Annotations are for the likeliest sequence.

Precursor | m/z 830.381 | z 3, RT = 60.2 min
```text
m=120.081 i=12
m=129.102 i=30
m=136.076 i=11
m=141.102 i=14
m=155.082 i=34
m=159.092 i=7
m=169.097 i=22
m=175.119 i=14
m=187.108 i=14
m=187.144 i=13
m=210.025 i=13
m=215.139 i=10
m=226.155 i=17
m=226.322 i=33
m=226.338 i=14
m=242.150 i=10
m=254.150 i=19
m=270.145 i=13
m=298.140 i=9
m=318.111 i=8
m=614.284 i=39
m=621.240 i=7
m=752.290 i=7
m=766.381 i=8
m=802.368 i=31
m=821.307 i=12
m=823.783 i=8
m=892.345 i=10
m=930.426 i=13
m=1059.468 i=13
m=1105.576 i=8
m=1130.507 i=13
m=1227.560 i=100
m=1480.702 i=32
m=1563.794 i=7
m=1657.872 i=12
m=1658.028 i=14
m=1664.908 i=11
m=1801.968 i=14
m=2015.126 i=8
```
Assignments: 802.368 is y8; 930.426 is y9 +Q; 1059.468 is y10 +E; 1130.507 is y11 +A; 1227.560 is y12 +P; 614.284 is y12++; 1480.702 is y15 +PGV; 318.111 is b3 +MAD; 752.290 is b7; 821.307 is b8-H2O; 892.345 is b9-H2O; 141.102 is int(PA-CO); 155.082 is int(PG); 169.097 is int(PA); 254.150 is int(VPG); 298.140 is int(PAE); 136.076 is imm. Y
Leading candidate: MADYEAASAVPGVPAEQPRDSPSGS
Reliability: strong, 90%
Other contenders: none found
Modified residues: none | Molecular formula: C104H161N29O40S | Theoretical neutral mass: 2488.1176 Da | Explained intensity: 57% | Bonds covered: 8 of 24 | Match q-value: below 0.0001 | Protein match: Mitochondrial import inner membrane translocase subunit Tim10 B (Timm10b, Q9R1B1) | Measured neutral mass: 2488.121 Da | Stretches of unproven order: M1-D3, Y4-A7, S8-V10, P11-V13, P18-S25

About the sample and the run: The sample material stems from Rattus norvegicus. Experimental condition: strain: Brown Norway; material: visual cortex. Cleaved with trypsin. The spectra were recorded on Orbitrap Exploris 480.